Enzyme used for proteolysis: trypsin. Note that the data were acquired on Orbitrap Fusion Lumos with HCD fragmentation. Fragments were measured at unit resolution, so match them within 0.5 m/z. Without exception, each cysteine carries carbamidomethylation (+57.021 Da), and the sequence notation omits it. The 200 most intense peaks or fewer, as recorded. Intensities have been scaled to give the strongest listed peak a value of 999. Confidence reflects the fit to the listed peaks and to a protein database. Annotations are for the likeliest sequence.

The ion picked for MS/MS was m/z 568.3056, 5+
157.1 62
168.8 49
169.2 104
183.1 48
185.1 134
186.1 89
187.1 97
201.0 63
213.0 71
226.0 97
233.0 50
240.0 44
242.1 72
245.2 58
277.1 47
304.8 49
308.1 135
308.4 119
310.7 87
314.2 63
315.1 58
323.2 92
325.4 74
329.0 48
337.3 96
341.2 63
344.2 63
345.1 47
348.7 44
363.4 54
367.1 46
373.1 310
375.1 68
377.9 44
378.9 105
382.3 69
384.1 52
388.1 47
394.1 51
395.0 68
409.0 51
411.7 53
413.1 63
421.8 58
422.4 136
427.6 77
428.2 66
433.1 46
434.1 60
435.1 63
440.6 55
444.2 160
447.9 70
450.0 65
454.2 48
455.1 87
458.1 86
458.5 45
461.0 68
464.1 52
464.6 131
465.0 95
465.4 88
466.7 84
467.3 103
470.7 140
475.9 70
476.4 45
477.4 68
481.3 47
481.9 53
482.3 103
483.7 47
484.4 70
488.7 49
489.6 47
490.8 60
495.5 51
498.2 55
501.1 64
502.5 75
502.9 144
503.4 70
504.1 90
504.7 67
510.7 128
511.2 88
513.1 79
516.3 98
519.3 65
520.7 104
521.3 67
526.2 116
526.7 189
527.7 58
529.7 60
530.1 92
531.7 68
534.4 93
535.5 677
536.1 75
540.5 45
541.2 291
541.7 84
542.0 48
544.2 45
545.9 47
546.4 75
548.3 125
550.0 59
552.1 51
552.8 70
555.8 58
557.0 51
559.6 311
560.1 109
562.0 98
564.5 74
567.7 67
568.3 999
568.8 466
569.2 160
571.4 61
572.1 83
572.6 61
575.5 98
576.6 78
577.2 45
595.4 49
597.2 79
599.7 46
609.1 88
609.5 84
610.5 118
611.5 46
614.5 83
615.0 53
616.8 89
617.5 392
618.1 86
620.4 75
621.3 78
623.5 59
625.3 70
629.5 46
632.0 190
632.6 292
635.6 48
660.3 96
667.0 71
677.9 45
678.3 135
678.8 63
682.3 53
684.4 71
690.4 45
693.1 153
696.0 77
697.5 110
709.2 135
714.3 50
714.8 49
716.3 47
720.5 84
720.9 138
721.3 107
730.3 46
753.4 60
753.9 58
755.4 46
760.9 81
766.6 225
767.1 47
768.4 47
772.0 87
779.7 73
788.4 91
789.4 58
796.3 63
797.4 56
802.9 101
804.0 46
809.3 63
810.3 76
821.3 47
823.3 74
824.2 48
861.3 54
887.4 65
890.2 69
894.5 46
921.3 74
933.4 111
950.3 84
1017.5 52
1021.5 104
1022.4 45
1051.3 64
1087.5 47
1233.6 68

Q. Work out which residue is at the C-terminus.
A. That is lysine (K).

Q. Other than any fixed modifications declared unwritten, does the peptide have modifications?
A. Modifications to report: none.

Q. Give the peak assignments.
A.
- y4, 444.2
- y5, 541.2
- y6, 678.3
- y9, 1021.5
- y11++, 617.5
- b11++, 632.0
- b12++, 696.0
- b13++, 753.4
- b14++, 802.9
- b14+++, 535.5
- b20+++, 766.6
- y6-H2O, 660.3
- b3++ or y3++, 187.1
- y3 or b3, 373.1
- y14++ or y7-H2O, 788.4
- y9 isotope, 1022.4

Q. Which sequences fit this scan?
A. RESSRPVKPPKKDVPDSQQHPAPEK (99%)

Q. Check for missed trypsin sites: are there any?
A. The enzyme failed to cut after R1, K11 and K12, giving a count of 3.

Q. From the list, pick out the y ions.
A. y4, y5, y6, y9 and y11.